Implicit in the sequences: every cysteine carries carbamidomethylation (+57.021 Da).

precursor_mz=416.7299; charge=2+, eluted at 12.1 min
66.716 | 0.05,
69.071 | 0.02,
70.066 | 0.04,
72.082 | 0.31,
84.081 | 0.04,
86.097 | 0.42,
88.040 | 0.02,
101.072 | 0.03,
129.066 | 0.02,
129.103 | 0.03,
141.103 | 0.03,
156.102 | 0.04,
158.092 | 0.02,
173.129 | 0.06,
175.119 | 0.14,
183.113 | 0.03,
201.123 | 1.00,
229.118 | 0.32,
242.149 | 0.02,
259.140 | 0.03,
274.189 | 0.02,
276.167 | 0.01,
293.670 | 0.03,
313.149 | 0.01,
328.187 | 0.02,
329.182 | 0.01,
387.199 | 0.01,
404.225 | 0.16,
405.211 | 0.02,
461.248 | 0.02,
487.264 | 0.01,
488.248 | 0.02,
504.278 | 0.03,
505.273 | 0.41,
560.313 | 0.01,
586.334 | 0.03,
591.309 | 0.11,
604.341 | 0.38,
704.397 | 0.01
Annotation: imm. V 72.082, imm. L/I 86.097, a1 88.040, int(GA-28) 101.072, int(GA) 129.066, y1-17 158.092, y1 175.119, a2 201.123, b2 229.118, y2-17 259.140, y2 276.167, y6-18^2 293.670, b3 328.187, int(VTGA) 329.182, y4-17 387.199, y4 404.225, y5-18 487.264, y5-17 488.248, y5 505.273, y6-18 586.334, y6 604.341
Proposed sequence: DIVTGATR - firm
Modified residues: none
Molecular formula: C34H61N11O13
Monoisotopic mass: 831.4450 Da
Precursor mass error: +0.3 ppm
Matched intensity: 85%
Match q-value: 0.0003

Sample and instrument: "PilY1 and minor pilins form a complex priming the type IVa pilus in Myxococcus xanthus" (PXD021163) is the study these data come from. Sample organism: Myxococcus xanthus DK 1622. Experimental condition: strain: DK1622 derivative. Enzyme used for proteolysis: trypsin. The instrument used was Q Exactive.